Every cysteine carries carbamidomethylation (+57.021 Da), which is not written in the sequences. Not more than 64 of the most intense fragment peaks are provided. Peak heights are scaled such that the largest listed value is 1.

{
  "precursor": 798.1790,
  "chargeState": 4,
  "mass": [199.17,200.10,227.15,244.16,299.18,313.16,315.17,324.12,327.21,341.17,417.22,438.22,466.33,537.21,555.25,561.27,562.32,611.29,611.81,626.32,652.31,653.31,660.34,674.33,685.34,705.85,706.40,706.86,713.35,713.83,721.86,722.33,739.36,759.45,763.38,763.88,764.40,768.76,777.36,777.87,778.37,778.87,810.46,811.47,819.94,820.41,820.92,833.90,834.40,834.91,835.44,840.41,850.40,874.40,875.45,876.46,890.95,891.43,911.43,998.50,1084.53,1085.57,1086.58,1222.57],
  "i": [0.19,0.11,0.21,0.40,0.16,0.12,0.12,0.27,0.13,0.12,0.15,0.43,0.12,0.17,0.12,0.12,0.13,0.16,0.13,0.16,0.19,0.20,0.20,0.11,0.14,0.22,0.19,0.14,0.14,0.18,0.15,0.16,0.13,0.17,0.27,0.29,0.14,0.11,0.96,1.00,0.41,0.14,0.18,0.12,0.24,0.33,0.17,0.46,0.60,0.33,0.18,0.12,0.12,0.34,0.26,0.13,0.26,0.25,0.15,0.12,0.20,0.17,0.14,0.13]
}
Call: ILAFAHGFNIHFGQIIPPENVDVVM(+15.99)VAPK (secure, 99%)
Formula: C150H229N37O38S; Calculated mass: 3188.6845 Da; Cleavages seen: 15 of 28; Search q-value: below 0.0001; Protein: Ketol-acid reductoisomerase (NADP(+)) (ilvC, Q10WP7); Protein positions: 103-131; Organism: Trichodesmium erythraeum; Observed mass: 3188.687 Da; Stretches of unproven order: A3-H6, G7-I10, P17-V21, M25-V26, P28-K29
Annotated peaks: 244.16 (y2); 315.17 (y3); 561.27 (y5); 660.34 (y6); 759.45 (y7); 874.40 (y8); 438.22 (y8++); 705.85 (y13++); 911.43 (y17++); 227.15 (b2); 653.31 (b6); 327.21 (b6++); 1084.53 (b10); 611.29 (b11++); 713.35 (b13++); 777.87 (b14++); 834.40 (b15++); 890.95 (b16++); 199.17 (a2); 417.22 (a4); 1085.57 (b10 M+1)

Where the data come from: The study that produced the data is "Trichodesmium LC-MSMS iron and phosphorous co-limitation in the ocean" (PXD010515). Sample from Trichodesmium erythraeum IMS101. Experimental condition: strain: IMS101. Enzyme: trypsin. Measured on Orbitrap Fusion. Fragment tolerance: 0.5 m/z.